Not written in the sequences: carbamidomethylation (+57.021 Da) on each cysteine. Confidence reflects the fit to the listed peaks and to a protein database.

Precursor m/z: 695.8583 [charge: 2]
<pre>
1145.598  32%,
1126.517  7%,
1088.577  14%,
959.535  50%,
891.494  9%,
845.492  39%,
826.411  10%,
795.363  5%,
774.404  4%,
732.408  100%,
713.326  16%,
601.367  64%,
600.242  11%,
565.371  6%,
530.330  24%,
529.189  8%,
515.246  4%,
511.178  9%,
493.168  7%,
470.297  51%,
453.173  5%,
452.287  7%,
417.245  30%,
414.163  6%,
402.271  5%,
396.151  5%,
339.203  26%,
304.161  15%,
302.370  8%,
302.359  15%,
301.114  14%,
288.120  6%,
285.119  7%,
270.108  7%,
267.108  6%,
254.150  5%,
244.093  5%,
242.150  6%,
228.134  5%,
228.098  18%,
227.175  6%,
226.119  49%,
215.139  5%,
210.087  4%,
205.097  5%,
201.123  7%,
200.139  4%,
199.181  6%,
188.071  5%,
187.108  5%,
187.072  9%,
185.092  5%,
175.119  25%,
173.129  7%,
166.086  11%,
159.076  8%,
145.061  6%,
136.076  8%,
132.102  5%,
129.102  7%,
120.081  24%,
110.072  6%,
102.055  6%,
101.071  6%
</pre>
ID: GSTGENLMALLER
Probability: 90%
Calculated mass: 1389.6922 Da; Mass error: +7.1 ppm; Intensity explained: 57%; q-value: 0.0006; Protein: Small ribosomal subunit protein uS4 (rpsD, Q5ZYL9); Residues: 84-96; Taxon: Legionella pneumophila; Measured neutral mass: 1389.702 Da; Order taken from the database: G1-S2
Identified fragments:
m/z 102.055: imm. E
m/z 145.061: b2
m/z 159.076: internal-TG
m/z 175.119: y1
m/z 187.072: internal-GE
m/z 199.181: internal-LL-CO
m/z 200.139: internal-NL-CO
m/z 227.175: internal-LL
m/z 228.098: b3-H2O
m/z 228.134: internal-NL
m/z 244.093: internal-EN
m/z 270.108: internal-TGE-H2O
m/z 285.119: b4-H2O
m/z 288.120: internal-TGE
m/z 301.114: internal-GEN
m/z 304.161: y2
m/z 414.163: b5-H2O
m/z 417.245: y3
m/z 529.189: b6-NH3
m/z 530.330: y4
m/z 601.367: y5
m/z 732.408: y6
m/z 845.492: y7
m/z 959.535: y8
m/z 1088.577: y9
m/z 1145.598: y10

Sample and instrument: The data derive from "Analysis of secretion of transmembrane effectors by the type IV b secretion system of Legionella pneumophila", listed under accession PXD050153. Sample source (organism): Legionella pneumophila. Digested with trypsin. Mass spectrometer Q Exactive, fragmentation HCD.